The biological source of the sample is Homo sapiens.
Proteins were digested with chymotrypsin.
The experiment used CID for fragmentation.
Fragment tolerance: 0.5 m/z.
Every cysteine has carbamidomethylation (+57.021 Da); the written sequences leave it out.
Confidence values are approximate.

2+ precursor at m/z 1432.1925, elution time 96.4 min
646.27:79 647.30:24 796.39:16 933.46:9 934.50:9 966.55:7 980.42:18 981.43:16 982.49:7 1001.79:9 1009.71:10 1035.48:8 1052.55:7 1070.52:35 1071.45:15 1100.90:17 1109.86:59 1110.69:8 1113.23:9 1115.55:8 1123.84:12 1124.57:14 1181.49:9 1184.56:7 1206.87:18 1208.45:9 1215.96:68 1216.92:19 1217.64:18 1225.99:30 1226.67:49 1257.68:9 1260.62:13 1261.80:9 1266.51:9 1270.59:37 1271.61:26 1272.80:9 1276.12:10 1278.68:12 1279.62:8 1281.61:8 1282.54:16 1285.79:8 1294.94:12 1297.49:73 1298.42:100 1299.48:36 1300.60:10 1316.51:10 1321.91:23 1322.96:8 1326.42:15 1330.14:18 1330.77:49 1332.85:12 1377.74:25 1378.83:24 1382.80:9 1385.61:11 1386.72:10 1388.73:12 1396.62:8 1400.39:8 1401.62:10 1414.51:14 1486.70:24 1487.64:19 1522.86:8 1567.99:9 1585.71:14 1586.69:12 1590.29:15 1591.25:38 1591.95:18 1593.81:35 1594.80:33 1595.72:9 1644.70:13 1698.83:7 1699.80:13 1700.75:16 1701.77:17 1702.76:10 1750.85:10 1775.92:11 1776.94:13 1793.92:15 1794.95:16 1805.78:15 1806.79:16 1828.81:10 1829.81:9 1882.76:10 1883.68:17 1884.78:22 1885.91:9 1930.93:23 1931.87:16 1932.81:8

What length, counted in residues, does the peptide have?
The peptide is 28 residues long.

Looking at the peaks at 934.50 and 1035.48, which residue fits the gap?
Difference 100.98, in line with threonine (T) (residue mass 101.05).

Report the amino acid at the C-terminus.
Tryptophan, W.

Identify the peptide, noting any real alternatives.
{"VLTVPEHSATGSVVTDSIHATDPDTGAW": "99%"}

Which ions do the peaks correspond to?
- 646.27: y(6)
- 647.30: y(6) iso1
- 933.46: y(9)
- 934.50: b(9)
- 1035.48: b(10)
- 1052.55: y(10)-H2O
- 1070.52: y(10)
- 1071.45: y(10) iso1
- 1109.86: b(22)++
- 1113.23: y(22)++
- 1260.62: b(13)-H2O
- 1261.80: b(13)-H2O iso1
- 1270.59: y(12)
- 1271.61: y(12) iso1
- 1278.68: b(13)
- 1279.62: b(13) iso1
- 1377.74: b(14)
- 1378.83: b(14) iso1
- 1382.80: y(27)++
- 1385.61: y(13)
- 1386.72: y(13) iso1
- 1486.70: y(14)
- 1487.64: y(14) iso1
- 1585.71: y(15)
- 1586.69: y(15) iso1
- 1593.81: b(16)
- 1594.80: b(16) iso1
- 1775.92: b(18)-H2O
- 1793.92: b(18)
- 1794.95: b(18) iso1
- 1828.81: y(18)
- 1829.81: y(18) iso1
- 1930.93: b(19)
- 1931.87: b(19) iso1

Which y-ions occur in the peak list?
y6, y9, y10, y12, y13, y14, y15, y18, y22 and y27.

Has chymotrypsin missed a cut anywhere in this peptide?
Missed cleavage count: 1; located after L2.

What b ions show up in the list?
b9, b10, b13, b14, b16, b18, b19 and b22.